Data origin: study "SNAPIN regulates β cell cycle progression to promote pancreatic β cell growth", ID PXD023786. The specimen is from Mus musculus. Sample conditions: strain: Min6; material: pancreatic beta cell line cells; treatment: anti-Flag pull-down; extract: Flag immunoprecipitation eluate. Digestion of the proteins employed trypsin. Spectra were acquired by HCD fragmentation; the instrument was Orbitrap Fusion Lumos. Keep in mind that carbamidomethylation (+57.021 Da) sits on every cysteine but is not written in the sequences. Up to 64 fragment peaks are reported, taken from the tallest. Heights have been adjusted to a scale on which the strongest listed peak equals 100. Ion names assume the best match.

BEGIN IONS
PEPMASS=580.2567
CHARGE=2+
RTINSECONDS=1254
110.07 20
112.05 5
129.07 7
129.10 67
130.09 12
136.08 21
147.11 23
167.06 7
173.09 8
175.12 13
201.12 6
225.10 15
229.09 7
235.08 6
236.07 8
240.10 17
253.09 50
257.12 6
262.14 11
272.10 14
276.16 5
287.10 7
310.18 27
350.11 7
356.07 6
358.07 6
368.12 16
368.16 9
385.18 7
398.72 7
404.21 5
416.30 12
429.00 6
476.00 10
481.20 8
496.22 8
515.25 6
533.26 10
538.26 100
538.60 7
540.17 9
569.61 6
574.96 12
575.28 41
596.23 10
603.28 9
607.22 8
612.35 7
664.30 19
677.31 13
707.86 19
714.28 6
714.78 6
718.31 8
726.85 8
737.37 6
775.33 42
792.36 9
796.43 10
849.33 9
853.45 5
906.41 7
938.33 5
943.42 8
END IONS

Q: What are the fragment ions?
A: [(129.10, "y_1-H2O"), (130.09, "y_1-NH3"), (147.11, "y_1"), (240.10, "b_2"), (276.16, "y_2"), (368.16, "b_3"), (404.21, "y_3"), (496.22, "b_4"), (515.25, "y_4-H2O"), (533.26, "y_4"), (664.30, "y_5"), (775.33, "y_6-NH3"), (792.36, "y_6")]

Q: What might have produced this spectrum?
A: (pyro)-QQQQMEQEK
Match probability: 99%